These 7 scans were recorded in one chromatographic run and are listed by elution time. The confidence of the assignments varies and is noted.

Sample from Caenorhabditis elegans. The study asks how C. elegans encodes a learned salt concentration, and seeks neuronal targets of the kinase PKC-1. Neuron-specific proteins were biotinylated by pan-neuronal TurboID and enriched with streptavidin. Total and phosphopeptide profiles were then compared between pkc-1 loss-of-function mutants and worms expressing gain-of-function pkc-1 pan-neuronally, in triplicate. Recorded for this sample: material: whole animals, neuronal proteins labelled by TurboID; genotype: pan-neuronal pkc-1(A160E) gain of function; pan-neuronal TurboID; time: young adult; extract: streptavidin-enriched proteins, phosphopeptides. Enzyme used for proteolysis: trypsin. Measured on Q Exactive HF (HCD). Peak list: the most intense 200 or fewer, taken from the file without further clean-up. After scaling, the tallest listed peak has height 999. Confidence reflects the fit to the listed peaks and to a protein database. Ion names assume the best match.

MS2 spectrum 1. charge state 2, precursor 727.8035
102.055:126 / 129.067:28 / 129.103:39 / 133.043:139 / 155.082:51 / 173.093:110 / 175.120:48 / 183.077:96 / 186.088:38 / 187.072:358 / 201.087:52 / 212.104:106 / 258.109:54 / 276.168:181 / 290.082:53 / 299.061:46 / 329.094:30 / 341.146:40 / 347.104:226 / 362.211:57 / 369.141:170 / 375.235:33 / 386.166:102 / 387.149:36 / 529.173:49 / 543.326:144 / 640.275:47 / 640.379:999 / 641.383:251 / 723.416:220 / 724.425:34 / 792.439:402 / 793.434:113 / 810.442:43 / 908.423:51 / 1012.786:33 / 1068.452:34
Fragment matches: y1 +R 175.120; y2 +T 276.168; y3 +V 375.235; y5 +PA 543.326; y6 +P 640.379; y8 +ST[Phospho] 908.423; y9 +C[Carbamidomethyl] 1068.452; b2 +EA 201.087; b3 +G 258.109; b4 +E 387.149; y7-H3PO4 723.416; y7-H3PO4++ 362.211; y8-H3PO4 810.442; b2-H2O 183.077; b4-H2O 369.141; b5-H2O 529.173; a1 102.055; a2 173.093; internal AG 129.067; internal GE 187.072; internal EC[Carbamidomethyl] 290.082; internal GEC[Carbamidomethyl]-H2O 329.094; internal GEC[Carbamidomethyl] 347.104; immonium C(cam) 133.043; y6 isotope 641.383; y7-H3PO4 isotope 724.425
First choice: EAGEC[Carbamidomethyl]ST[Phospho]PPAVTR (secure)
Modifications: carbamidomethylation on C5 and phosphorylation on T7 | Chemical formula: C55H92N17O25PS | Error: +1.1 ppm | Backbone bonds with an ion: 9 of 12

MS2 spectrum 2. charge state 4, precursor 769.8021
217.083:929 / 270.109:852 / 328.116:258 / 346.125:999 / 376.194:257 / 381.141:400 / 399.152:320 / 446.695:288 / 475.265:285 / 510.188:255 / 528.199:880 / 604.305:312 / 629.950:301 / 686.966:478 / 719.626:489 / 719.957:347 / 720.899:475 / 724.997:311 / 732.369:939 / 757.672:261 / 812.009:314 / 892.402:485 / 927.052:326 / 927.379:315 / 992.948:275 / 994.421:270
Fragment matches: y3 +SNR 376.194; y4 +V 475.265; y5 +E 604.305; y6 +Q 732.369; y7 +C[Carbamidomethyl] 892.402; y7++ 446.695; b3-H3PO4 270.109; b4-H3PO4 399.152; b5-H3PO4 528.199
First choice: EAS[Phospho]EEYIGDHSRPNSAS[Phospho]GHC[Carbamidomethyl]QEVSNR (outside chance) / EAS[Phospho]EEYIGDHSRPNS[Phospho]ASGHC[Carbamidomethyl]QEVSNR (outside chance) / EAS[Phospho]EEYIGDHS[Phospho]RPNSASGHC[Carbamidomethyl]QEVSNR (outside chance) / EASEEYIGDHS[Phospho]RPNSAS[Phospho]GHC[Carbamidomethyl]QEVSNR (outside chance)
The fragments leave the site open.

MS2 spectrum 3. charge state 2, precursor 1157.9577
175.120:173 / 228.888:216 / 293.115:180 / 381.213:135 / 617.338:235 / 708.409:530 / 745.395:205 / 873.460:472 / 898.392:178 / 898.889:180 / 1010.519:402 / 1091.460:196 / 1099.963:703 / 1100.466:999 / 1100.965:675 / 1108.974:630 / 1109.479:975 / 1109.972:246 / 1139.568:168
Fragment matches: y1 +R 175.120; y5 617.338; y6 +Q 745.395; y7 +Q 873.460; y8 +H 1010.519; y9 +E 1139.568; b2 +EY 293.115; parent-H3PO4++ 1108.974; parent-H3PO4++ isotope 1109.479; parent-H3PO4++ 2nd isotope 1109.972
First choice: EYEVS[Phospho]EDEDEHQQSQVQR (probable)
Modifications: phosphorylation on S5 | Chemical formula: C90H136N27O43P | Error: -0.6 ppm | Backbone bonds with an ion: 7 of 17 | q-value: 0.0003 | From protein: AO13 ankyrin (unc-44, Q17343) | Position in protein: 4713-4730

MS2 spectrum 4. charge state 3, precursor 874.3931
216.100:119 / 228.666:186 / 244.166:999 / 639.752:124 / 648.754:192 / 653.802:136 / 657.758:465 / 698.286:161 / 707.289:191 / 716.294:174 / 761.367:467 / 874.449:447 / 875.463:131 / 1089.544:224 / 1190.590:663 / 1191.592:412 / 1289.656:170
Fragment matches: y2 +PK 244.166; y7 761.367; y10 +SQI 1089.544; y11 +T 1190.590; y12 +V 1289.656; b12++ 716.294; b11-H2O++ 657.758; b12-H2O++ 707.289; y11 isotope 1191.592
First choice: KRSMDEESS[Phospho]TTVTSQISDESVPK (outside chance) / KRSMDEES[Phospho]STTVTSQISDESVPK (outside chance) / KRS[Phospho]MDEESSTTVTSQISDESVPK (outside chance) / KRSMDEESST[Phospho]TVTSQISDESVPK (outside chance)
The fragments leave the site open.

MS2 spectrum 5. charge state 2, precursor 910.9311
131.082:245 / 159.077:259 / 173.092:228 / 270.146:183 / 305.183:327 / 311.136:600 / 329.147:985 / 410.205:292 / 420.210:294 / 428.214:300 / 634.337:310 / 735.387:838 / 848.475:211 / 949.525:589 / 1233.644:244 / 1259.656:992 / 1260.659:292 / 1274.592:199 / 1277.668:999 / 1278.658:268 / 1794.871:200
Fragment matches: y3 +SAK 305.183; y4 +D 420.210; y6 +TL 634.337; y7 +T 735.387; y8 +I 848.475; y9 +T 949.525; y12 +S[Phospho]SA 1274.592; b2 +SA 159.077; y13-H3PO4 1277.668; b4-H2O 329.147; b5-H2O 428.214; a2 131.082; internal AT 173.092
First choice: SASTVTS[Phospho]SATITTLDSAK (favoured) / SASTVTSS[Phospho]ATITTLDSAK (outside chance)
The fragments leave the site open.
From protein: AIP3 domain-containing protein (C14F11.4, B3WFT8) | Position in protein: 292-309

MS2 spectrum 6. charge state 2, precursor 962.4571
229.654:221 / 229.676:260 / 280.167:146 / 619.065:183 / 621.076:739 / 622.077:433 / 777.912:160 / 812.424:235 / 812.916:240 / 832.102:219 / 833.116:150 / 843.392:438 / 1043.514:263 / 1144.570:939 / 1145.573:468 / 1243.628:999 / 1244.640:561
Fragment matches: y7 843.392; y9 +TV 1043.514; y10 +T 1144.570; y11 +V 1243.628; y14++ +PTI 777.912; y15-H3PO4++ 812.424; y10 isotope 1145.573; y11 isotope 1244.640
First choice: TTS[Phospho]PTIVTTVSSEHLDR (probable)
Modifications: phosphorylation on S3 | Chemical formula: C77H131N22O33P | Error: +0.5 ppm | Backbone bonds with an ion: 5 of 16 | From protein: AO13 ankyrin (unc-44, Q17343) | Position in protein: 5489-5505

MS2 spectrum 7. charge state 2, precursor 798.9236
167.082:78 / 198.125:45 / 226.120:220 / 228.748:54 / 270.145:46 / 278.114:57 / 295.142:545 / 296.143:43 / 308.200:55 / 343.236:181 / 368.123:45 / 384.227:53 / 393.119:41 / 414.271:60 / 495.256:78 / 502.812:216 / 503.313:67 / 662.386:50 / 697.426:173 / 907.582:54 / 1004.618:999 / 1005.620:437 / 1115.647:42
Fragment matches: y3 +PVK 343.236; y4 +A 414.271; y7 +PSV 697.426; y10 +PPL 1004.618; y10++ 502.812; b3 +SLS[Phospho] 368.123; y11-NH3 1115.647; b3-H3PO4 270.145; b5-H3PO4 495.256; internal PQ-CO 198.125; internal PQ 226.120; internal PPL 308.200; internal S[Phospho]PQ 393.119; y10++ isotope 503.313; y10 isotope 1005.620
First choice: SLS[Phospho]PQPPLPSVAPVK (favoured) / S[Phospho]LSPQPPLPSVAPVK (outside chance)
The fragments leave the site open.